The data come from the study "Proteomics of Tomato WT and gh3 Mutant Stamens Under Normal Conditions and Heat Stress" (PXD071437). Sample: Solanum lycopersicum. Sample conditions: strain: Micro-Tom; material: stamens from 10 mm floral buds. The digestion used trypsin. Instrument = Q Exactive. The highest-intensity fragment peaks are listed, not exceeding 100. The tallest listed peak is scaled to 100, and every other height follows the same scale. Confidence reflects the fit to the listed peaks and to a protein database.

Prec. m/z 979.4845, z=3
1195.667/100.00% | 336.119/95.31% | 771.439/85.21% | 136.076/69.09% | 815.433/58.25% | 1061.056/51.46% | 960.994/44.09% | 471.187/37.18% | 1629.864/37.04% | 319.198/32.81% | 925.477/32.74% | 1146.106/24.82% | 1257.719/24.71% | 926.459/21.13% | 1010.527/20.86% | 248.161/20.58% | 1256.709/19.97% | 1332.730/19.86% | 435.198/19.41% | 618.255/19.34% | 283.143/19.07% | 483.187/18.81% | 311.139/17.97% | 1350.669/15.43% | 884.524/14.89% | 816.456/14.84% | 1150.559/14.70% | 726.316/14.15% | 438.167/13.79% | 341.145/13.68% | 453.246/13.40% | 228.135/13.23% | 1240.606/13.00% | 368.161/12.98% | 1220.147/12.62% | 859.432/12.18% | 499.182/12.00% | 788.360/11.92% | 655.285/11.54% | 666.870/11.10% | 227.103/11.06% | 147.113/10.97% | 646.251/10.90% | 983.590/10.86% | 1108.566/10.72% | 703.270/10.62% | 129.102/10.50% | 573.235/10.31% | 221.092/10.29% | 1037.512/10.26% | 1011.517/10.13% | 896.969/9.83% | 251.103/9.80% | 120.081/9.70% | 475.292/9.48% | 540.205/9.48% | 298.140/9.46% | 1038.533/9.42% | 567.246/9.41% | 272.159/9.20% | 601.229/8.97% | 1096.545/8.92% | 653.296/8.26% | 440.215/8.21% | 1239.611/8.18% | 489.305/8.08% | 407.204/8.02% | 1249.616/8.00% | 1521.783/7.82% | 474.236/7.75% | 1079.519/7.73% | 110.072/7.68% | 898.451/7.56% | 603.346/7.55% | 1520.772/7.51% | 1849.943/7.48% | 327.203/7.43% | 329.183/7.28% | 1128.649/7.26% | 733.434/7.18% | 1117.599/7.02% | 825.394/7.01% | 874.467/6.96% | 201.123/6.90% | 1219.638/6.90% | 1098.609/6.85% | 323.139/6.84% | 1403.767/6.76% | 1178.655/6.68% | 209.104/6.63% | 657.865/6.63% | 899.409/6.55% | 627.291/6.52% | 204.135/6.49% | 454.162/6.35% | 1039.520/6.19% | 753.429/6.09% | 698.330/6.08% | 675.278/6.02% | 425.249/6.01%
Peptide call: YGDYFGITVAGYPEAHPDVIPANGIATK
Chance of being right: 0.99
Modifications: none
Formula: C136H198N32O41
Calculated mass: 2935.4392 Da
Precursor mass error: -2.6 ppm
Matched intensity: 70%
Cleavages seen: 23 of 27
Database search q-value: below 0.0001
Species: Solanum lycopersicum
Order not shown by the fragments: Y1-G2, P13-E14, P21-A22, G24-I25
Peak annotations:
147.113	y1
248.161	y2
319.198	y3
489.305	y5
603.346	y6
771.439	y8
884.524	y9
983.590	y10
1098.609	y11
1195.667	y12
1332.730	y13
666.870	y13^2
1403.767	y14
1629.864	y16
815.433	y16^2
896.969	y17^2
1849.943	y18
925.477	y18^2
960.994	y19^2
1010.527	y20^2
1061.056	y21^2
1117.599	y22^2
1146.106	y23^2
1219.638	y24^2
221.092	b2
336.119	b3
499.182	b4
646.251	b5
703.270	b6
129.102	y1-H2O
329.183	y7-NH3^2
753.429	y8-H2O
1178.655	y12-NH3
657.865	y13-H2O^2
471.187	a4
618.255	a5
675.278	a6
201.123	internal TV
209.104	internal AH
227.103	internal PE
228.135	internal VAG
272.159	internal GIT
283.143	internal YF-CO
298.140	internal PEA
311.139	internal YF
368.161	internal YFG
435.198	internal PEAH
453.246	internal PANGI
483.187	internal GDYF
110.072	H immonium
120.081	F immonium
136.076	Y immonium
1220.147	y24^2 isotope